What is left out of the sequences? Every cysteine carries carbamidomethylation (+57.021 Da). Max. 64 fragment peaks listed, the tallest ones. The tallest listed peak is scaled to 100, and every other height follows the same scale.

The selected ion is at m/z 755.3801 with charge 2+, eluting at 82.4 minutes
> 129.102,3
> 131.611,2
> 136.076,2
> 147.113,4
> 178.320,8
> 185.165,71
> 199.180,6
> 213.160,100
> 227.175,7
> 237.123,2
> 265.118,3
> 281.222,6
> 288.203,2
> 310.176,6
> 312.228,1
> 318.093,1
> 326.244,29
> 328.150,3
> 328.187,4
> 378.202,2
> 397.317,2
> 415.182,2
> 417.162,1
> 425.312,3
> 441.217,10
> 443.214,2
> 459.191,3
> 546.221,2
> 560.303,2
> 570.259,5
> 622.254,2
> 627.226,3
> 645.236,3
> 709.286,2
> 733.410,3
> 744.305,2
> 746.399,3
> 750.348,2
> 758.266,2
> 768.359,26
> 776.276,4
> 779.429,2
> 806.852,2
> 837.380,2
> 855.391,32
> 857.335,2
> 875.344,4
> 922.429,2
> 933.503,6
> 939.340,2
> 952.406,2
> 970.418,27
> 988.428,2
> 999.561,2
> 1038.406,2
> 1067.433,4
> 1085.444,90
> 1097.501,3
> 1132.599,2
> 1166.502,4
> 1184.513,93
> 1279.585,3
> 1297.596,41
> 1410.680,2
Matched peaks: [(129.102, "y1-H2O"), (136.076, "Imm-Y"), (147.113, "y1"), (185.165, "a2"), (199.180, "internal-LI-CO"), (213.160, "b2"), (227.175, "internal-LI"), (310.176, "y2"), (318.093, "internal-DDS"), (326.244, "b3"), (328.150, "internal-PTE"), (328.187, "internal-IVD"), (397.317, "a4"), (415.182, "internal-SPTE"), (417.162, "internal-VDDS"), (425.312, "b4"), (441.217, "y3"), (443.214, "internal-IVDD"), (459.191, "internal-PTEM"), (570.259, "y4"), (622.254, "internal-PTEMY"), (750.348, "y6-H2O"), (768.359, "y6"), (837.380, "y7-H2O"), (855.391, "y7"), (952.406, "y8-H2O"), (970.418, "y8"), (1067.433, "y9-H2O"), (1085.444, "y9"), (1166.502, "y10-H2O"), (1184.513, "y10"), (1279.585, "y11-H2O"), (1297.596, "y11"), (1410.680, "y12")]
Potential peptides:
1. VLIVDDSPTEMYK	99%
Modified residues: none
Error: +1.6 ppm
Share of listed intensity explained: 88%
Cleavages seen: 11 of 12
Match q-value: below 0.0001

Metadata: Recorded for this sample: organism: Homo sapiens; method: Orbitrap Fusion Lumos, trypsin digest, EThcD. For digestion, trypsin was used. The fragmentation method was HCD.